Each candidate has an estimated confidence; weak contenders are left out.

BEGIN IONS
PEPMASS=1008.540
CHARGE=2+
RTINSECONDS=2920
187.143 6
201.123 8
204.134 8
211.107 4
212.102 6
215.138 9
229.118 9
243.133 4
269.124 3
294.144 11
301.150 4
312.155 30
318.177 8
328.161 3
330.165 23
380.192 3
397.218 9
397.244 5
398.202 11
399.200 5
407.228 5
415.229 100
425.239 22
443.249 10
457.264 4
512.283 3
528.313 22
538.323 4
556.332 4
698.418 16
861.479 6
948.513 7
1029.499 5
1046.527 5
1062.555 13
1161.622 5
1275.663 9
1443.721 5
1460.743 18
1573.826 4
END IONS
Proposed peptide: EVTLLGQNVNSYGLLPNGK, probability 99%
Matched intensity: 89%; From protein: tRNA-2-methylthio-N(6)-dimethylallyladenosine synthase (miaB, A0A2D3LI31); Location: 214-232; Protein's organism: Prevotella intermedia; Stretches of unproven order: E1-V2, G6-Q7, G13-L14, G18-K19
Fragment matches: y2 = 204.134; y3 = 318.177; y4 = 415.229; y5 = 528.313; y7 = 698.418; y8 = 861.479; y9 = 948.513; y10 = 1062.555; y11 = 1161.622; y12 = 1275.663; y14 = 1460.743; y15 = 1573.826; b2 = 229.118; b3 = 330.165; b4 = 443.249; b5 = 556.332; y3-NH3 = 301.150; y4-H2O = 397.218; y4-NH3 = 398.202; y14-NH3 = 1443.721; b2-H2O = 211.107; b3-H2O = 312.155; b4-H2O = 425.239; b5-H2O = 538.323; a2 = 201.123; internal TL-CO = 187.143; internal PN = 212.102; internal TL = 215.138; internal PNG = 269.124; internal NVN = 328.161; internal GQNV = 399.200

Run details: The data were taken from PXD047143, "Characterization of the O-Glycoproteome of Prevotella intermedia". Sampled organism(s): Prevotella intermedia ATCC 25611 = DSM 20706. Conditions of this sample: strain: ATCC 25611. The proteins underwent trypsin digestion. Spectrometer: Orbitrap Fusion Lumos.